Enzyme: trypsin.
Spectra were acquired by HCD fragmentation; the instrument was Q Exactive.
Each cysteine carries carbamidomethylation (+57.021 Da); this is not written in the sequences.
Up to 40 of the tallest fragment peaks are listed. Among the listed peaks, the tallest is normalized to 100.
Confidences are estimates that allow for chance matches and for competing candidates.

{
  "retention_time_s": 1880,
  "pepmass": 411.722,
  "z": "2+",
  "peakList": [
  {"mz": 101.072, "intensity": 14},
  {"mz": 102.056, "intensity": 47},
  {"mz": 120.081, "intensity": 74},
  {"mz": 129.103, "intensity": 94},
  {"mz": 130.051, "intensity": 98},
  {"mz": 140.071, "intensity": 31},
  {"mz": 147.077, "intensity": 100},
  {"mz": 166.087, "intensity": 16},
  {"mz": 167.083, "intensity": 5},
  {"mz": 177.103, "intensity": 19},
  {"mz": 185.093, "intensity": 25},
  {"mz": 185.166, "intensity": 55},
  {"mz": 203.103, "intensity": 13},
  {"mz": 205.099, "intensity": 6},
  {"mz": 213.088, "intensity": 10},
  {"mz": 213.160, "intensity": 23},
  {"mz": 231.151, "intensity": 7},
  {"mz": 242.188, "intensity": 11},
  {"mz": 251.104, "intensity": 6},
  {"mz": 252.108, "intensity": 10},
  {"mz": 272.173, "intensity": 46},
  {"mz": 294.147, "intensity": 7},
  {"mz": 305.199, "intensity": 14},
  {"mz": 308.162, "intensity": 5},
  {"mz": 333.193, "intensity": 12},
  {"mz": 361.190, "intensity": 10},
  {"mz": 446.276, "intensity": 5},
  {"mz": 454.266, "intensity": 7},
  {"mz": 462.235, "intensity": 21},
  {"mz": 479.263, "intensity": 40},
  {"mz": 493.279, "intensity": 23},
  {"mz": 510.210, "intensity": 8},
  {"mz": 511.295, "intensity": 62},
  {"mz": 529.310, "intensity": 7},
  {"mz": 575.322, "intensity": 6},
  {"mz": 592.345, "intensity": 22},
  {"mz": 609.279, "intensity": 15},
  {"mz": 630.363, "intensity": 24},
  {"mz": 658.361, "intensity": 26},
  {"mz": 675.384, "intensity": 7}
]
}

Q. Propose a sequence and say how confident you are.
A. ETIKGFQ (confidence 0.95)

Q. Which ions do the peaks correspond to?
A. 101.07 [Q immonium] | 102.06 [a1+] | 120.08 [F immonium] | 130.05 [y1-NH3+] | 147.08 [y1+] | 177.10 [int(GF-CO)] | 203.10 [a2+] | 205.10 [int(GF)] | 213.09 [b2-H2O+] | 242.19 [int(IK)] | 294.15 [y2+] | 333.19 [int(KGF)] | 446.28 [int(IKGF)] | 454.27 [b4-H2O+] | 462.24 [y4-NH3+] | 479.26 [y4+] | 511.30 [b5-H2O+] | 575.32 [y5-NH3+] | 592.35 [y5+] | 658.36 [b6-H2O+] | 675.38 [y6-H2O+]

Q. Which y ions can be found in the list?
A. y1, y2, y4 and y5.

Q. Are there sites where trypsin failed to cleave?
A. Count: 1. Location: after K4.

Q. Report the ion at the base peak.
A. The m/z 147.077 peak is y1+, meaning the last residue (Q), charge 1+.

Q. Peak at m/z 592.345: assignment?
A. Peak m/z 592.345 -> y5+: the last 5 residues (IKGFQ), charge 1+.